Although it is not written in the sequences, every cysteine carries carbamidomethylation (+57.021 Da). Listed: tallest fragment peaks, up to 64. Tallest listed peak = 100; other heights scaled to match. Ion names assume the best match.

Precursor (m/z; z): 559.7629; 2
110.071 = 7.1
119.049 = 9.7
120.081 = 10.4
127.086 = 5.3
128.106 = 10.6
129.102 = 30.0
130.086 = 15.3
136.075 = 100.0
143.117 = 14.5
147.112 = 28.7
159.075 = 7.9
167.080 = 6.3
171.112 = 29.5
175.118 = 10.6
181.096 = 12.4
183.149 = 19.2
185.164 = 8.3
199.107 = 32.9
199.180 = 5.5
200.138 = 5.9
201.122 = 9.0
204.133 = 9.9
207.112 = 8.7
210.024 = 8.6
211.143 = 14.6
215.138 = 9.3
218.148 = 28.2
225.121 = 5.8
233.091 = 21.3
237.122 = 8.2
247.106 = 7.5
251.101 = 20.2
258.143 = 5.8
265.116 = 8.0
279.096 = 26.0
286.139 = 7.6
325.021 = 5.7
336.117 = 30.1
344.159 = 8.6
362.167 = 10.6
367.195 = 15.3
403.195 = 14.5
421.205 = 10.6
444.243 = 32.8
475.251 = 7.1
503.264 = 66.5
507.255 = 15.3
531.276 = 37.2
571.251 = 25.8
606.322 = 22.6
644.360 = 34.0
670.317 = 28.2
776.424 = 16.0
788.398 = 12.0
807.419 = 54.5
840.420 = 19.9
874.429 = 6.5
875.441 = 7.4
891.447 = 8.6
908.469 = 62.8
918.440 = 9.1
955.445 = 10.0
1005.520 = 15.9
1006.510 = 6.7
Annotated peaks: 147.112 (y1 +K), 204.133 (y2 +G), 367.195 (y3 +Y), 571.251 (y5 +GM[+15.9949]), 670.317 (y6 +V), 840.420 (y8 +GL), 955.445 (y9 +D), 279.096 (b2 +YD), 336.117 (b3 +G), 129.102 (y1-H2O), 130.086 (y1-NH3), 507.255 (y5-CH4SO), 606.322 (y6-CH4SO), 776.424 (y8-CH4SO), 891.447 (y9-CH4SO), 251.101 (a2), 286.139 (int DGL), 136.075 (Y immonium)
Candidate peptides:
* YDGLVGM[+15.9949]YGK 99%
Modifications: oxidation on M7
Monoisotopic mass: 1117.5114 Da
Mass error: -0.1 ppm
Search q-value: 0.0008
Organism: Dictyostelium discoideum
Measured neutral mass: 1117.511 Da
Stretches of unproven order: G6-M7

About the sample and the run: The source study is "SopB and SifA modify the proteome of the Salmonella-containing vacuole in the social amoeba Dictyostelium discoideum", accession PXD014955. Species listed for the study: Dictyostelium discoideum and Salmonella enterica subsp. enterica serovar Typhimurium str. 14028S. Recorded for this sample: fraction: gel slice 5. The proteins were cleaved with trypsin. Mass spectrometer Q Exactive, fragmentation HCD.